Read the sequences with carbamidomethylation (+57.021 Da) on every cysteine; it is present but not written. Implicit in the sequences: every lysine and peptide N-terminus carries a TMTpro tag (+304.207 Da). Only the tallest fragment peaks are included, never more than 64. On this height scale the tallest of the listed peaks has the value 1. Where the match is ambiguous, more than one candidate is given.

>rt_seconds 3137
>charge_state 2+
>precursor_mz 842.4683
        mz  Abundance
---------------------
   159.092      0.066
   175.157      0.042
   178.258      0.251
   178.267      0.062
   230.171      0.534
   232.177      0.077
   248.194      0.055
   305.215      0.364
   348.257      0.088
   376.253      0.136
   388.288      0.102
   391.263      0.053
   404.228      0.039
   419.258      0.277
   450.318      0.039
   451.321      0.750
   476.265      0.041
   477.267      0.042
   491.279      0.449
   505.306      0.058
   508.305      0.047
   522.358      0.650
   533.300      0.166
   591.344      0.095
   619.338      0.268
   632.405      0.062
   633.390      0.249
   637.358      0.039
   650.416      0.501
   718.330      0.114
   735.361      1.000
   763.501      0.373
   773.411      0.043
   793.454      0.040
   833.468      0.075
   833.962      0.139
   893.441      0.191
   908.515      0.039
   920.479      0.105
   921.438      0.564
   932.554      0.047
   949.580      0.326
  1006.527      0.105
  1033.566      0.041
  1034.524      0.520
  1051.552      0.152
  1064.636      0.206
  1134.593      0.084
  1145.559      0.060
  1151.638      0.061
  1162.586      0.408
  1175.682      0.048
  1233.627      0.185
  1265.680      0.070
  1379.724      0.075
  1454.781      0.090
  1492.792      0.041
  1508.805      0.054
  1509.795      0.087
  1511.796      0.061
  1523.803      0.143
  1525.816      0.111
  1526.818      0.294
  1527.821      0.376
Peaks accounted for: 159.092 imm(W), 305.215 intact tag, 391.263 a1, 419.258 b1, 451.321 y1, 505.306 a2, 522.358 y2, 533.300 b2, 632.405 y3-H2O, 633.390 y3-NH3, 650.416 y3, 718.330 b4-NH3, 735.361 b4, 763.501 y4, 833.468 parent-H2O++, 833.962 parent-NH3++, 893.441 a5, 921.438 b5, 932.554 y5-NH3, 949.580 y5, 1006.527 a6, 1034.524 b6, 1134.593 a7, 1145.559 b7-NH3, 1151.638 y7, 1162.586 b7, 1233.627 b8, 1265.680 y8
Assignment: NNSDWLQAK
P(correct): 0.99
Not ruled out: -
Modified residues: only the fixed ones | Elemental formula: C62[13C]14H120N16[15N]4O22 | Precursor mass error: -1.0 ppm | Bonds covered: 7 of 8 | Source protein: NAD-capped RNA hydrolase NUDT12 (Nudt12, Q9DCN1) | Residues: 134-142 | Organism: Mus musculus | Observed mass: 1682.922 Da

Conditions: The sample was sourced from Mus musculus. Conditions of this sample: material: heart. Proteins were cut into peptides with trypsin. Acquired on Orbitrap Fusion Lumos with HCD.